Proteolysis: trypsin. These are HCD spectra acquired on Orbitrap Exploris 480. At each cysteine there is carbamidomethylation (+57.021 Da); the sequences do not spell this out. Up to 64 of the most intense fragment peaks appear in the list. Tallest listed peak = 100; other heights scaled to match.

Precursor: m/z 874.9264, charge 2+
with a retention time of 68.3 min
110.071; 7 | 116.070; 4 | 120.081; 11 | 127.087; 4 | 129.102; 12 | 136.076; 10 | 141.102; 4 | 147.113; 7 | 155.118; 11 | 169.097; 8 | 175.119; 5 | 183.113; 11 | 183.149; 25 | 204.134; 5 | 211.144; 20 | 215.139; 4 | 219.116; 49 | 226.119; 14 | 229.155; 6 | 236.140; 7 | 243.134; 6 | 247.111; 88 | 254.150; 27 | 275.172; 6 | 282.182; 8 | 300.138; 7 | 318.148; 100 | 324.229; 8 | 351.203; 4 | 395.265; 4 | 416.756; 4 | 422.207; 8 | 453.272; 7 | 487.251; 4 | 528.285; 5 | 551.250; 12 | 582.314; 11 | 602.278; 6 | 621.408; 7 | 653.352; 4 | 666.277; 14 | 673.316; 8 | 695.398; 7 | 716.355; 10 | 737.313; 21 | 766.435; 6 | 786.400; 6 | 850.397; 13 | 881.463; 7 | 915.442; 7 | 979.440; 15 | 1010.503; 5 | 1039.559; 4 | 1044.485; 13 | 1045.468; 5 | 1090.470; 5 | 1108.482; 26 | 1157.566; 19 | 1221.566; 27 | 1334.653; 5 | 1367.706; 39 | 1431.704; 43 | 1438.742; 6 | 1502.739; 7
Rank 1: M[Oxidation]VAPIIEELADEM[Oxidation]AGK (high, 99%)
Mods: oxidation on M1 and oxidation on M13; Bonds covered: 14 of 15; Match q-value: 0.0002; Precursor neutral mass: 1747.838 Da
Fragment ions: 129.102 [y1-H2O], 141.102 [int. AP-CO], 147.113 [y1], 169.097 [int. AP], 183.113 [b2-CH4SO], 183.149 [int. PI-CO], 204.134 [y2], 211.144 [int. PI], 215.139 [int. IE-CO], 219.116 [a2], 243.134 [int. IE], 247.111 [b2], 254.150 [b3-CH4SO], 275.172 [y3], 282.182 [int. API], 300.138 [b3-H2O], 318.148 [b3], 324.229 [int. PII], 351.203 [b4-CH4SO], 395.265 [int. APII], 422.207 [y4], 453.272 [int. PIIE], 487.251 [y5-CH4SO], 528.285 [b5], 551.250 [y5], 582.314 [int. PIIEE], 602.278 [y11-H2O 2+], 666.277 [y6], 673.316 [y7-CH4SO], 695.398 [int. PIIEEL], 716.355 [y13 2+], 737.313 [y7], 786.400 [y8-CH4SO], 850.397 [y8], 915.442 [y9-CH4SO], 979.440 [y9], 1044.485 [y10-CH4SO], 1090.470 [y10-H2O], 1108.482 [y10], 1157.566 [y11-CH4SO], 1221.566 [y11], 1334.653 [y12], 1367.706 [y13-CH4SO], 1431.704 [y13], 1438.742 [y14-CH4SO], 1502.739 [y14]